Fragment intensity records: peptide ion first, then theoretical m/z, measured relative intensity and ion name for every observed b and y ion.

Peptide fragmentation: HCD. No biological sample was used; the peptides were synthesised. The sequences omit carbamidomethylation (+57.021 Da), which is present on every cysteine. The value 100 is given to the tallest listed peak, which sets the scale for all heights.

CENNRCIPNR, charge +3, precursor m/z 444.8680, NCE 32
175.119, 24 y1
193.611, 10 y3^2
289.162, 5 y2
290.081, 9 b2
337.637, 4 b5^2
386.215, 100 y3
408.219, 6 y6^2
417.653, 6 b6^2
465.240, 14 y7^2
499.299, 6 y4
522.262, 72 y8^2
586.783, 61 y9^2
659.329, 10 y5
674.267, 5 b5
834.298, 7 b6

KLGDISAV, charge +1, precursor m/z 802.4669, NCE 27
276.155, 9 y3
299.208, 10 b3
414.235, 78 b4
527.319, 100 b5
561.288, 9 y6
614.351, 54 b6
674.372, 13 y7
685.388, 92 b7

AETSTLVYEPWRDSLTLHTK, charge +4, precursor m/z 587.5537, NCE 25
147.113, 6 y1
201.087, 25 b2
302.135, 4 b3
451.914, 16 y11^3
549.283, 10 y13^3
582.305, 16 y14^3
599.351, 5 y5
603.298, 8 b6
620.000, 4 y15^3
653.683, 4 y16^3
677.367, 100 y11^2
702.367, 7 b7
716.376, 6 y18^3
734.367, 4 b19^3
741.889, 23 y12^2
823.420, 85 y13^2
872.954, 43 y14^2
929.497, 10 y15^2
980.020, 5 y16^2
1023.536, 5 y17^2

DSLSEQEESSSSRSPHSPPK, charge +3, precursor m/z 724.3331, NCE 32
147.113, 1 y1
203.066, 12 b2
244.166, 12 y2
316.150, 5 b3
341.218, 68 y3
403.182, 5 b4
428.250, 13 y4
583.799, 4 y11^2
627.315, 8 y12^2
691.837, 18 y13^2
756.358, 23 y14^2
820.387, 26 y15^2
884.908, 31 y16^2
905.495, 3 y8
928.424, 100 y17^2
984.966, 10 y18^2
1511.708, 4 y14